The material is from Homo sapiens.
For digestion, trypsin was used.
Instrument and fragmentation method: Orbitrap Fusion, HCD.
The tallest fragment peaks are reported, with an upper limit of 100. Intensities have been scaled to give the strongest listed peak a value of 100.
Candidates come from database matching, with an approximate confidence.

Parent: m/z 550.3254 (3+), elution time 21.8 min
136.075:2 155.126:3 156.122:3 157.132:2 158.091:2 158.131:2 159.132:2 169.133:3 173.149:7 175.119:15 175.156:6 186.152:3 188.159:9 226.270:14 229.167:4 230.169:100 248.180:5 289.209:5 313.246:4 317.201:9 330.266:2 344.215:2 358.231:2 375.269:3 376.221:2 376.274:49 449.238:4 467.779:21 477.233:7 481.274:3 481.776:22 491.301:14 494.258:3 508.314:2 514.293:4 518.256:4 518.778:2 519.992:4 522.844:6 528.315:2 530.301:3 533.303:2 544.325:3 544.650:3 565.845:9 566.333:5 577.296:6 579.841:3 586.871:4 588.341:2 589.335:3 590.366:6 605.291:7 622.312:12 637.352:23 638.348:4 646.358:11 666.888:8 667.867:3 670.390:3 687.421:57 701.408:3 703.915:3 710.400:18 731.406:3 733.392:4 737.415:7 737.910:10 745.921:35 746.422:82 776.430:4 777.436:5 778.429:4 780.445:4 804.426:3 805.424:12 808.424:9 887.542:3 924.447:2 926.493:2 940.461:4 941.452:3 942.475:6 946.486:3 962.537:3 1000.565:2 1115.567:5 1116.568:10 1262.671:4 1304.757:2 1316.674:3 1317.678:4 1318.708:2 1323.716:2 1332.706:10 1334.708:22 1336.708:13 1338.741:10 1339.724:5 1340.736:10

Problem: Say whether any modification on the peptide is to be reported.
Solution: Yes. Mods: a TMT 6/10/11-plex tag on the N-terminus, carbamidomethylation on C2, a TMT 6/10/11-plex tag on K4 and a TMT 6/10/11-plex tag on K8.

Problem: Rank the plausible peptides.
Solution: [TMT6plex]-SC[Carbamidomethyl]QK[TMT6plex]PVDK[TMT6plex]
Certainty: high

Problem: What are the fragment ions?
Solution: 376.274 y1, 491.301 y2, 590.366 y3, 687.421 y4, 344.215 y4 2+, 522.844 y5 2+, 586.871 y6 2+, 666.888 y7 2+, 317.201 b1, 477.233 b2, 605.291 b3, 962.537 b4, 481.776 b4 2+, 530.301 b5 2+, 579.841 b6 2+, 637.352 b7 2+, 670.390 y4-NH3, 289.209 a1, 449.238 a2, 577.296 a3, 544.325 parent-H2O 3+, 544.650 parent-NH3 3+, 230.169 whole tag

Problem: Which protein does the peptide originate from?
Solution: Protein ARV1 (ARV1, Q9H2C2), residues 60 to 67.